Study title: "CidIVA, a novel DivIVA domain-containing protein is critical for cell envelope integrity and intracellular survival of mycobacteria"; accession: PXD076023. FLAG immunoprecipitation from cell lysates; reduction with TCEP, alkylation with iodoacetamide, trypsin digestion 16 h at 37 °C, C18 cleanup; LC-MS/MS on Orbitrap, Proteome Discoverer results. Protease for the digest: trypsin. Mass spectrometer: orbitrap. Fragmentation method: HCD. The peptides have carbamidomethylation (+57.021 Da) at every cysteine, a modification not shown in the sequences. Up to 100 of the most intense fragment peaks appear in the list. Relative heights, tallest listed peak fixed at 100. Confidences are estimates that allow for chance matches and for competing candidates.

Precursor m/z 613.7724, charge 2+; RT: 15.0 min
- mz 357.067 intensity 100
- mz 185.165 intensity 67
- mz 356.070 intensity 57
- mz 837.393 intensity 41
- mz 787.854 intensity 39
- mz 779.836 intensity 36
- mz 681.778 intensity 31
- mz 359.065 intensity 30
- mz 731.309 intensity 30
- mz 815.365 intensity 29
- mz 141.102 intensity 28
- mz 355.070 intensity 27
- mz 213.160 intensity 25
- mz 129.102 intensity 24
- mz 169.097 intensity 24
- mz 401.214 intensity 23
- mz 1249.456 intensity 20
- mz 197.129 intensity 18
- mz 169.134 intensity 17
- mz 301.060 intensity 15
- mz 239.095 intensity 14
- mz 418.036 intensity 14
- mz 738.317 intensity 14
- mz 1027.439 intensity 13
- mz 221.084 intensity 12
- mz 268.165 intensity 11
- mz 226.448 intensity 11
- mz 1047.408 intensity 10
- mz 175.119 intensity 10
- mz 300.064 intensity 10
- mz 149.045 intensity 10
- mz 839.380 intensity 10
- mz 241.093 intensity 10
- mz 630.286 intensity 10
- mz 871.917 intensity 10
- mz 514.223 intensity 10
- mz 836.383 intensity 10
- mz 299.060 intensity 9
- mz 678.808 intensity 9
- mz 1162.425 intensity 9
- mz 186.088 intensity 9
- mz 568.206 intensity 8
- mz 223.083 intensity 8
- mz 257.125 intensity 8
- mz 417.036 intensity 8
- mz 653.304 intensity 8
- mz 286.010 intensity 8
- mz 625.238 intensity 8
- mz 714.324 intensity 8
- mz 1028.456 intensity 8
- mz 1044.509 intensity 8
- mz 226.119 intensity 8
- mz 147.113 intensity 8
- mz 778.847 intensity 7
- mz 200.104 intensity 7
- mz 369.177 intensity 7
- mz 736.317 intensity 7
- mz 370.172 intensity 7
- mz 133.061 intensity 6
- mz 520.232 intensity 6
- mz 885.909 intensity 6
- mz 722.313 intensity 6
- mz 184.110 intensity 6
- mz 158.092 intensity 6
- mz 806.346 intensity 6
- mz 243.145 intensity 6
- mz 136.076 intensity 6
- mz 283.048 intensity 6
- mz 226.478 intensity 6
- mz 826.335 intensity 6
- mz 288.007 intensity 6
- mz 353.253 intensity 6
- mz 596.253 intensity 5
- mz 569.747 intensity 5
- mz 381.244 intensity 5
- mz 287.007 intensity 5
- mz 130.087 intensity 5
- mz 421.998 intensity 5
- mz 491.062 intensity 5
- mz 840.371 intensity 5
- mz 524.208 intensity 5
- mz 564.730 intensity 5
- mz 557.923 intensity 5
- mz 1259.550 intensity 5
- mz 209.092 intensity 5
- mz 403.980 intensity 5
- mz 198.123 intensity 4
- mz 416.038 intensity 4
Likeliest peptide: AQGMWHDPER [very likely]
Matched intensity: 9%
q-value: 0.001
Neutral mass: 1225.530 Da
Assigned peaks: y1-NH3+ at 158.092, y1+ at 175.119, b2+ at 200.104, b3+ at 257.125, y3+ at 401.214, y8++ at 514.223, y9-NH3++ at 569.747, y5+ at 653.304, b7+ at 826.335, y6+ at 839.380, y8+ at 1027.439